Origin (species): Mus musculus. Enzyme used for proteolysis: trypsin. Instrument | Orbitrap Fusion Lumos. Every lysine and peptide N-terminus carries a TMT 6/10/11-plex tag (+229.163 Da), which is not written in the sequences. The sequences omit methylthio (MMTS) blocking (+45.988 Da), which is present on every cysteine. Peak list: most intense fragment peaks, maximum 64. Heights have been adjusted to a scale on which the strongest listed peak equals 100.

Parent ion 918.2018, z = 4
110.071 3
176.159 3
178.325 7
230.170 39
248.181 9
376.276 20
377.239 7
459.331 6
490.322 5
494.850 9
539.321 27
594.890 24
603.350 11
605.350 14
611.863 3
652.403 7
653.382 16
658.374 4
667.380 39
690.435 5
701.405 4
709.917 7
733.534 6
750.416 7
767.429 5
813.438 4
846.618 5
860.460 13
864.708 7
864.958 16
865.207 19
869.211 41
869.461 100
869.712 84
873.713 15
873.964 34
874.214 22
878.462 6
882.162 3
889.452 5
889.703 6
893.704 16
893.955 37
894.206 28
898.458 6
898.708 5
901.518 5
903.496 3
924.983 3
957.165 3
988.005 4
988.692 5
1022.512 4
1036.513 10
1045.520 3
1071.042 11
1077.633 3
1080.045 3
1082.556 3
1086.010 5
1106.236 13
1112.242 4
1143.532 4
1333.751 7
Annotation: 376.276 y1 +K | 733.534 y2 +K | 846.618 y3 +L | 459.331 y4(2+) +A | 988.692 y5 +A | 494.850 y5(2+) | 594.890 y7(2+) +AE | 652.403 y8(2+) +D | 709.917 y9(2+) +D | 767.429 y10(2+) +D | 860.460 y12(2+) +GE | 924.983 y13(2+) +E | 377.239 b1 +F | 490.322 b2 +I | 605.350 b3 +D | 1077.633 b5 +KD | 539.321 b5(2+) | 603.350 b6(2+) +Q | 1333.751 b7 +Q | 667.380 b7(2+) | 701.405 y9-17(2+) | 988.005 y15-98(2+) | 658.374 b7-18(2+) | 750.416 b9-98(2+) | 893.704 p-98(4+) | 230.170 intact tag | 893.955 p-98(4+) isotope | 894.206 p-98(4+) 2nd isotope
Suggested sequence: FIDKDQQPS[Phospho]GS[Phospho]EGEDDDAEAALKK (prob. 0.99)
Modifications: phosphorylation on S9 and phosphorylation on S11
Elemental formula: C140[13C]16H251N33[15N]4O59P2
Precursor error: +3.0 ppm
Cleavages seen: 17 of 23
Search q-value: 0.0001
Source protein: THUMP domain-containing protein 1 (Thumpd1, Q99J36)
Protein positions: 78-101
Measured neutral mass: 3668.778 Da
Order not fixed by the main ion series: K4-D5, P8-S11, G13-E14, A18-E19